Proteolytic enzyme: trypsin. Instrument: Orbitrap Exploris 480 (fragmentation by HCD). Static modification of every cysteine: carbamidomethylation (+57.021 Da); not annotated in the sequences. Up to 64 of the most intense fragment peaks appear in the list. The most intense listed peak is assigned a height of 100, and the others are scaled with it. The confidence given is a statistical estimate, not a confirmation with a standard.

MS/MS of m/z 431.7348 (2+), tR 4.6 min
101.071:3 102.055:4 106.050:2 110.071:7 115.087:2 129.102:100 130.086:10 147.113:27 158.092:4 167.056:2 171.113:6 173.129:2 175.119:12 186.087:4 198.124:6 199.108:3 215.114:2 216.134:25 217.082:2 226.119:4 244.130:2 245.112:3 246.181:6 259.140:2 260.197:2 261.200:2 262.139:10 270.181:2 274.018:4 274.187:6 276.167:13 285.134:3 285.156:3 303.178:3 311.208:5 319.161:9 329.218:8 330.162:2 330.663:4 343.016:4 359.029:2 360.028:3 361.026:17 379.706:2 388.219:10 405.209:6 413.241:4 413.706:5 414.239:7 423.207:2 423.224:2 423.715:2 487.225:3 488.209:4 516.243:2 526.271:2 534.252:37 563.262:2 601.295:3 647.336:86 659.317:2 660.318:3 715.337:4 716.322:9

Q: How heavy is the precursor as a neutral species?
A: 861.455 Da, the result of (m/z minus 1.00728) times 2.

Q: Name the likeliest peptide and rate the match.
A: SKIEETR - secure, 99%

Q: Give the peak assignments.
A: 102.06 -> E immonium; 158.09 -> y1-NH3; 175.12 -> y1; 198.12 -> b2-H2O; 199.11 -> b2-NH3; 216.13 -> b2; 259.14 -> y2-NH3; 276.17 -> y2; 311.21 -> b3-H2O; 329.22 -> b3; 379.71 -> y6-NH3 2+; 388.22 -> y6 2+; 405.21 -> y3; 423.22 -> precursor-NH3 2+; 516.24 -> y4-H2O; 534.25 -> y4; 647.34 -> y5

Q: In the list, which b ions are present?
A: b2 and b3.

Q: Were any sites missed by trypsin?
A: 1, located after K2.

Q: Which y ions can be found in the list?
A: y1, y2, y3, y4, y5 and y6.